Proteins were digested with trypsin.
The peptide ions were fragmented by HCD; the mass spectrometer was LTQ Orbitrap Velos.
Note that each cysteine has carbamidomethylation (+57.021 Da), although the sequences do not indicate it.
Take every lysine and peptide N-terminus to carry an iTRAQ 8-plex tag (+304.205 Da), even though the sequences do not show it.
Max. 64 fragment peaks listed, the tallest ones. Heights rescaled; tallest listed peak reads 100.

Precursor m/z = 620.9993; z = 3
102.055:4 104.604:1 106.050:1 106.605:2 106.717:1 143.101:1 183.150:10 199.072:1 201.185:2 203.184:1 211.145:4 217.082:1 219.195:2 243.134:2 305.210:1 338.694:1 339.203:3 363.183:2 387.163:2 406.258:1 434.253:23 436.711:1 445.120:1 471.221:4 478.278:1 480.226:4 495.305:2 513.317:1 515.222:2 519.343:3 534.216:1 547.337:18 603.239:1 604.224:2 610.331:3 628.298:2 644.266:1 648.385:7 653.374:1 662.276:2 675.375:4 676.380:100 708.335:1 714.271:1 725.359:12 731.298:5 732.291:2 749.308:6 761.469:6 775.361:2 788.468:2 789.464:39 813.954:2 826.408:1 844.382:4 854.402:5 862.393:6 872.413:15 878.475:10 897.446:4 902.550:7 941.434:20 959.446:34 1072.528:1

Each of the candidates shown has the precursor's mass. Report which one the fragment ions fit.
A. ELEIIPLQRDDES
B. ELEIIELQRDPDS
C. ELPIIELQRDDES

Option: A; peptide: ELEIIPLQRDDES. Matches among the b and y ions: 13 for A, 10 for B and 7 for C.

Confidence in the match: 0.99
Ions assigned:
y1 106.050
y6 749.308
y7 862.393
y8 959.446
y8²⁺ 480.226
y9 1072.528
b1 434.253
b2 547.337
b3 676.380
b4 789.464
b5 902.550
b11²⁺ 813.954
b12²⁺ 878.475
y2-H2O 217.082
y5-H2O 603.239
y5-NH3 604.224
y6-H2O 731.298
y7-H2O 844.382
y8-H2O 941.434
y8-H2O²⁺ 471.221
a1 406.258
a2 519.343
a3 648.385
a4 761.469
int(IP-CO) 183.150
int(IP) 211.145
int(LE) 243.134
int(PLQ) 339.203
int(RDD) 387.163
int(PLQR) 495.305
int(QRDD) 515.222
int(PLQRD) 610.331
int(PLQRDD) 725.359
imm(E) 102.055
cleaved tag 305.210
y6-H2O+i 732.291